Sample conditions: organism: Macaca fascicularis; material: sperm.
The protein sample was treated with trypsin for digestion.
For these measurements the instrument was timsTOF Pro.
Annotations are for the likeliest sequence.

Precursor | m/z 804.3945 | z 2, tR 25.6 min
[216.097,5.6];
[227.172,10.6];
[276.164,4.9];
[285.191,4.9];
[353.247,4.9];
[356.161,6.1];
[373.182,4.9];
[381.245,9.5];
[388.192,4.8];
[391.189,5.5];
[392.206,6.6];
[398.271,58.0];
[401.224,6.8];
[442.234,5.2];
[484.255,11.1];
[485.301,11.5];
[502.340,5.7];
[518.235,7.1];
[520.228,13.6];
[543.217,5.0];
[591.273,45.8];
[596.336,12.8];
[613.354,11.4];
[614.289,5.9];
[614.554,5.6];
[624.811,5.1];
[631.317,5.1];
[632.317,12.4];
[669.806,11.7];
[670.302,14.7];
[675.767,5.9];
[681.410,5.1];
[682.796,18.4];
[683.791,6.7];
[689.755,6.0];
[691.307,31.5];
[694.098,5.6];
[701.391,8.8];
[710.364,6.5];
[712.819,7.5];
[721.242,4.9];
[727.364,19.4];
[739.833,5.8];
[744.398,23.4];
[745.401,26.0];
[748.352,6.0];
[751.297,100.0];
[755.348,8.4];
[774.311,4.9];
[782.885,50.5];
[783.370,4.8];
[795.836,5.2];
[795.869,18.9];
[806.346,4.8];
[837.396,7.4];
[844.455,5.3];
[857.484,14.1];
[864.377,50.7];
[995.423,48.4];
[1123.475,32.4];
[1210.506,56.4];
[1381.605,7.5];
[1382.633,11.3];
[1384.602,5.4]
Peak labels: int. SQ (216.10) | b2 (227.17) | y2 (276.16) | int. IK[Carbamyl] (285.19) | y3-H2O (373.18) | b3-NH3 (381.25) | y3 (391.19) | b3 (398.27) | b4 (485.30) | int. K[Carbamyl]SQM (518.24) | y4 (520.23) | y5 (591.27) | b5-NH3 (596.34) | b5 (613.35) | y11-NH3²⁺ (682.80) | y11²⁺ (691.31) | b6-NH3 (727.36) | b6 (744.40) | y6 (751.30) | precursor-NH3²⁺ (795.87) | b7 (857.48) | y7 (864.38) | y8 (995.42) | y9 (1123.48) | y10 (1210.51) | y11 (1381.61)
Ranking:
- IIK[Carbamyl]SQMIC[Carbamidomethyl]AEDTR	90%
Elemental formula: C65H114N20O23S2
Calculated mass: 1606.7807 Da
Share of listed intensity explained: 66%
Backbone bonds with an ion: 10 of 12
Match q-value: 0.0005
Stretches of unproven order: T12-R13